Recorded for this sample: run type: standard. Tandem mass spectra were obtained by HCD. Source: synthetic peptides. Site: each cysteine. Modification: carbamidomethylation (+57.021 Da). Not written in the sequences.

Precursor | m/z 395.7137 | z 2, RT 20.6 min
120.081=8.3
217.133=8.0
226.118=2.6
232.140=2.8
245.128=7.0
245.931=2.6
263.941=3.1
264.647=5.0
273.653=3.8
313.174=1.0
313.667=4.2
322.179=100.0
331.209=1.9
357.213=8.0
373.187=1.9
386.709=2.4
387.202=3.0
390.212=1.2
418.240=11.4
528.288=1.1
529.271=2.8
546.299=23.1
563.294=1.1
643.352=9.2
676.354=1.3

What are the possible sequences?
FPQSVGR
Assignment confidence: 0.99
Alternative assignments: none

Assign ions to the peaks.
y2 232.140, y3 331.209, y4 418.240, y5 546.299, y5²⁺ 273.653, y6 643.352, y6²⁺ 322.179, b2 245.128, b3 373.187, y5-H2O 528.288, y5-NH3 529.271, y5-H2O²⁺ 264.647, y6-H2O²⁺ 313.174, y6-NH3²⁺ 313.667, a2 217.133, prec-H2O²⁺ 386.709, prec-NH3²⁺ 387.202, internal-PQ 226.118, imm(F) 120.081

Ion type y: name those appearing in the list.
y2, y3, y4, y5 and y6.

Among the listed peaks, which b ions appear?
b2 and b3.